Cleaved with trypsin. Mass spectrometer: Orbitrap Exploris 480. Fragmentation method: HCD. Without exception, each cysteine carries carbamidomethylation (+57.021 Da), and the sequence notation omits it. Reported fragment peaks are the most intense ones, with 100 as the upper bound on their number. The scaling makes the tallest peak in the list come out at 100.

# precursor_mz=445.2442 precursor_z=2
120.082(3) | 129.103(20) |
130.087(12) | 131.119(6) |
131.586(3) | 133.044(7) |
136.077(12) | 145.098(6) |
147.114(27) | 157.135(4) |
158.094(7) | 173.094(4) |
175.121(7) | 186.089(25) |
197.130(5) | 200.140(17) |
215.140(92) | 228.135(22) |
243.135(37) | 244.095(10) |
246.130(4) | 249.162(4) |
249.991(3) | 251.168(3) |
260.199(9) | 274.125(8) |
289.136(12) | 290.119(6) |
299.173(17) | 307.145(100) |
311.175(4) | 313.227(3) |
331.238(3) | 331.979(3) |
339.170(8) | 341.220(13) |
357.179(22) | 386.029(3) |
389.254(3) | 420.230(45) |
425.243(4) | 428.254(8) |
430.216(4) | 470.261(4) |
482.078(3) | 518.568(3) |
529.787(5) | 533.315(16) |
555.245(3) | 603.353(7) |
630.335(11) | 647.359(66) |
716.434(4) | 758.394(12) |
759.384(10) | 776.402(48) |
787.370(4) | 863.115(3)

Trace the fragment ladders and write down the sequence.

Taking the precursor at m/z 445.2442 with its charge of 2+, we get a neutral mass of 888.474 Da.

Reading the y ions from the C-terminus, with water plus a proton (19.018) as the start:
y1 147.114: +128.096 = K
y2 307.145: +160.031 = C(+57.02)
y3 420.230: +113.085 = L/I
y4 533.315: +113.085 = L/I
y5 647.359: +114.044 = N
y6 776.402: +129.043 = E
End of the y ladder to MH+: 113.08 = L/I

b series, N-terminal end first, starting from the mass of a proton (1.007):
b2 243.135: +242.128 = perhaps E + L/I, or K + N (order unknown)
b3 357.179: +114.044 = N
b4 470.261: +113.082 = L/I
From the final b ion to the whole peptide (MH+ minus water): 401.21 = an unassigned stretch

Match = LENLLCK, mass (calc.) = 888.474 Da. The mass differences alone cannot distinguish L from I.

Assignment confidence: high
Peak assignments: y1-H2O 129.103, y1-NH3 130.087, C(cam) immonium 133.044, y1 147.114, internal NL-CO 200.140, a2 215.140, internal NL 228.135, b2 243.135, internal EN 244.095, internal LC-CO 246.130, internal LC 274.125, y2-H2O 289.136, y2-NH3 290.119, y2 307.145, b3-H2O 339.170, internal NLL 341.220, b3 357.179, y3 420.230, b4 470.261, y4 533.315, y5-NH3 630.335, y5 647.359, y6-H2O 758.394, y6 776.402